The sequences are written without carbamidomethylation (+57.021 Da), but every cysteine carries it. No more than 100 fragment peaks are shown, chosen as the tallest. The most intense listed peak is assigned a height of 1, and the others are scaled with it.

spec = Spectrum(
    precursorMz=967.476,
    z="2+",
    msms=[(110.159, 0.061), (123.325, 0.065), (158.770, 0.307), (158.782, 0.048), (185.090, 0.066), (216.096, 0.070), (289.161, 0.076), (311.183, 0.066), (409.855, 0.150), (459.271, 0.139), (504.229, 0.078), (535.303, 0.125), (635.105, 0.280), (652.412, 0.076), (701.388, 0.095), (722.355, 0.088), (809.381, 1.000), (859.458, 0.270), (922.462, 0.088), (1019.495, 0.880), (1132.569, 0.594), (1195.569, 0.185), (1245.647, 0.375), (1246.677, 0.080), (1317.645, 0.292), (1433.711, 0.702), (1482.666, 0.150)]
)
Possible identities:
1) GVESQGMLLCASIEGINR, probability 90%
Modifications: only the fixed ones
Chemical formula: C79H136N24O28S2
Calculated mass: 1932.9397 Da
Cleavages seen: 8 of 17
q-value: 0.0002
Protein: Tyrosine--tRNA ligase, cytoplasmic (YARS1, P54577)
Species: Homo sapiens
Precursor neutral mass: 1932.937 Da
Stretches of unproven order: G1-Q5, G6-M7, A11-S12, I13-E14, G15-I16, N17-R18
Peak assignments: 216.096 is internal-SQ, 289.161 is y2, 459.271 is y4, 701.388 is y6, 859.458 is y8, 1019.495 is y9, 1132.569 is y10, 1245.647 is y11, 1433.711 is y13

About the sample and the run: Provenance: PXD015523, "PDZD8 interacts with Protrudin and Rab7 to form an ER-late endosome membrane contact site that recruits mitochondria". The sample was taken from Homo sapiens. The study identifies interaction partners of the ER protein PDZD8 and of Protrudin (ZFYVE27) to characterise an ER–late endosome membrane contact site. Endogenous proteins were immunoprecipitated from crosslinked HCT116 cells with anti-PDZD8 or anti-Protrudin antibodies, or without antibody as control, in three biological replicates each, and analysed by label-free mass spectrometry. Sample conditions: strain: HCT116; material: cells; treatment: DSP crosslinking; extract: immunoprecipitation, on-bead tryptic digest. Proteolysis: trypsin. MS/MS acquired on Q Exactive Plus. Fragment peaks have been charge-reduced to 1+ wherever their charge could be determined.